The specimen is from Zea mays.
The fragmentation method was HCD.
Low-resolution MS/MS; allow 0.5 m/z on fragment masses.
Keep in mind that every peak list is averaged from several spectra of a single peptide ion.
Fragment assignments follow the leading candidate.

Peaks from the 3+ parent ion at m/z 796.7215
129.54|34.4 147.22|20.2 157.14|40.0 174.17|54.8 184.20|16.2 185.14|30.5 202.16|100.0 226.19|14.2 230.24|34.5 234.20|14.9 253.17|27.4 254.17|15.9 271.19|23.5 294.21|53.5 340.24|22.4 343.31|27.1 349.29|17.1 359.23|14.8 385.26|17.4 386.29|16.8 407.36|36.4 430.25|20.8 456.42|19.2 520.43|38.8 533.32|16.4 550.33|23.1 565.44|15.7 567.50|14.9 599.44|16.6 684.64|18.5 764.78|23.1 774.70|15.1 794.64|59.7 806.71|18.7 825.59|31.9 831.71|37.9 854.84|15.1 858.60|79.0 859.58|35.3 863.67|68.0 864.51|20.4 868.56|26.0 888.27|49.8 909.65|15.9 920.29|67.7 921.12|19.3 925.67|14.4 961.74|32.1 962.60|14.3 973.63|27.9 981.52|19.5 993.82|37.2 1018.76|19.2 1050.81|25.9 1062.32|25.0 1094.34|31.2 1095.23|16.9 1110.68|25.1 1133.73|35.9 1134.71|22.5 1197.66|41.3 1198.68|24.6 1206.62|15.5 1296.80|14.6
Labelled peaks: 147.22: y(1) | 174.17: a(2) | 184.20: b(2)-H2O | 185.14: b(2)-NH3 | 202.16: b(2) | 271.19: b(3)-H2O | 294.21: y(2) | 385.26: b(4)-H2O | 407.36: y(3) | 520.43: y(4) | 533.32: b(5)-NH3 | 550.33: b(5) | 599.44: y(10)++ | 684.64: y(12)++ | 806.71: y(14)++ | 858.60: y(7) | 859.58: y(7) isotope | 863.67: y(15)++ | 920.29: y(16)++ | 973.63: y(8) | 993.82: y(17)++ | 1050.81: y(18)++ | 1094.34: y(19)++ | 1110.68: y(9) | 1197.66: y(10) | 1198.68: y(10) isotope | 1296.80: y(11)
Putative IDs:
  NSSNFLNDEAVSHDPQILLM[Oxidation]K (prob. 99%)
Modified residues: oxidation on M20; Monoisotopic mass: 2387.1427 Da; Bonds covered: 16 of 20; Residues whose order the peaks leave open: N1-S2, D8-E9, P15-I17